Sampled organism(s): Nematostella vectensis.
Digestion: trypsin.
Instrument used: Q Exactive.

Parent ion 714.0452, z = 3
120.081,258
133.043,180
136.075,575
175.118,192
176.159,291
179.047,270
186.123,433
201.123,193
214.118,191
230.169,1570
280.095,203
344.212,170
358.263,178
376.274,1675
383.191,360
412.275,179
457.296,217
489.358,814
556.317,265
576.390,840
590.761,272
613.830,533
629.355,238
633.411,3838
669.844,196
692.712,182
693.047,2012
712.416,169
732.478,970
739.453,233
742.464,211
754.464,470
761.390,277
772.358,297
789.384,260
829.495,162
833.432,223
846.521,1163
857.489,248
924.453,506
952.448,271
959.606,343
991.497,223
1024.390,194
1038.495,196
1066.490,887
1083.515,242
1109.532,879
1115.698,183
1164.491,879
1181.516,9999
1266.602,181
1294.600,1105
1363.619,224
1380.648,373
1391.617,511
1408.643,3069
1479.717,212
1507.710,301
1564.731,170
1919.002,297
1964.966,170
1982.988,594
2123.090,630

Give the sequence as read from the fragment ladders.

Precursor m/z = 714.0452, charge = 3+, neutral mass = 2139.114 Da.

y fragments, read from the C-terminus, starting with one water and one proton (19.018):
y1 376.274: +357.256 = K(+229.16)
y2 489.358: +113.084 = L/I
y3 576.390: +87.032 = S
y4 633.411: +57.021 = G
y5 732.478: +99.067 = V
y6 846.521: +114.043 = N
y7 959.606: +113.085 = L/I
Last y ion to whole peptide (MH+): 1180.52 = an unresolved gap

Start at 1.007 (a proton) and follow the b series from the N-terminus:
b? 629.355: +628.348 = an unresolved gap
b? 789.384: +160.029 = C(+57.02)
b? 952.448: +163.064 = Y
b? 1066.490: +114.042 = N
b? 1181.516: +115.026 = D
b? 1294.600: +113.084 = L/I
b? 1408.643: +114.043 = N
b? 1507.710: +99.067 = V
b? 1564.731: +57.021 = G
Remainder from the last b ion to MH+ minus water: 557.38 = an unresolved gap

So far the sequence reads <gap 628.348>C[+57.0215]YNDLNVGSLK[+229.1629], with masses in place of the unread parts. Read L as L or I.

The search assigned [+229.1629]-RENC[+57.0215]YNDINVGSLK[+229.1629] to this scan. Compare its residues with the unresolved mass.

628.348 Da is [+229.1629]-REN, whose residues add up to 628.350.
Whole peptide: calculated 2139.115 Da, measured 2139.114.

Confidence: 0.99
Annotated peaks: 133.043 immonium C(cam) | 136.075 immonium Y | 186.123 internal NV-CO | 201.123 internal SL | 214.118 internal NV | 230.169 whole tag | 358.263 y_1-H2O+ | 376.274 y_1+ | 489.358 y_2+ | 576.390 y_3+ | 629.355 b_3+ | 633.411 y_4+ | 732.478 y_5+ | 761.390 a_4+ | 772.358 b_4-NH3+ | 789.384 b_4+ | 829.495 y_6-NH3+ | 846.521 y_6+ | 924.453 a_5+ | 952.448 b_5+ | 959.606 y_7+ | 1038.495 a_6+ | 1066.490 b_6+ | 1164.491 b_7-NH3+ | 1181.516 b_7+ | 1266.602 a_8+ | 1294.600 b_8+ | 1380.648 a_9+ | 1391.617 b_9-NH3+ | 1408.643 b_9+ | 1479.717 a_10+ | 1507.710 b_10+ | 1564.731 b_11+